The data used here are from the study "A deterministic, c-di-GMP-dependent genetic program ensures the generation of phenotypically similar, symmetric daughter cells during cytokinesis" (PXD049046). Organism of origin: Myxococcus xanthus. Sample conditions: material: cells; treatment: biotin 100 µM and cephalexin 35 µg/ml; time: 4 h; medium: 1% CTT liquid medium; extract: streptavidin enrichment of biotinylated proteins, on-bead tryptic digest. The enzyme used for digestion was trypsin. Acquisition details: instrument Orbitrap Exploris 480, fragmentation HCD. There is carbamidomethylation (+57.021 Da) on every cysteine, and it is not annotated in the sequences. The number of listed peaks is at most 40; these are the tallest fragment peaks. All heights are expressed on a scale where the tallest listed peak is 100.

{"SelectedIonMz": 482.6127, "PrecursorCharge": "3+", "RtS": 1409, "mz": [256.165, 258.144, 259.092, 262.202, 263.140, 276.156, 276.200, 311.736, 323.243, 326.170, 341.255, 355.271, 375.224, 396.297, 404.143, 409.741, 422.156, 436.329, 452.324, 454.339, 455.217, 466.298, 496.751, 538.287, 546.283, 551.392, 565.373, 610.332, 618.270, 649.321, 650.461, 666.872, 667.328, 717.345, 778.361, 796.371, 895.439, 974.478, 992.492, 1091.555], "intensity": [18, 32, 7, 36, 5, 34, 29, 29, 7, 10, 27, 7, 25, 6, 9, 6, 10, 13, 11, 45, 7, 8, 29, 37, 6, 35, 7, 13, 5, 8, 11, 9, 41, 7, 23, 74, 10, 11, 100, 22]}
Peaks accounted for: y2 +EK at 276.16 | y3 +V at 375.22 | y4 +Y at 538.29 | y5 +E at 667.33 | y6 +E at 796.37 | y7 +V at 895.44 | y8 +P at 992.49 | y8++ at 496.75 | y9 +V at 1091.56 | y9++ at 546.28 | y10++ +K at 610.33 | y11++ +L at 666.87 | b3 +LLK at 355.27 | b4 +V at 454.34 | b5 +P at 551.39 | b5++ at 276.20 | b6 +V at 650.46 | y2-H2O at 258.14 | y5-H2O at 649.32 | y6-H2O at 778.36 | y8-H2O at 974.48 | b4-H2O at 436.33 | EE internal at 259.09 | YV internal at 263.14 | PVE internal at 326.17 | LKV internal at 341.26 | EEY-H2O internal at 404.14 | EEY internal at 422.16 | PVEE internal at 455.22 | PVEEYV internal at 717.35
Candidates:
  LLKVPVEEYVEK (0.99)
PTMs: none | Calculated monoisotopic mass: 1444.8177 Da | Precursor error: -1.0 ppm | Explained intensity: 84% | Backbone bonds with an ion: 10 of 11 | Precursor neutral mass: 1444.816 Da | Order taken from the database: E11-K12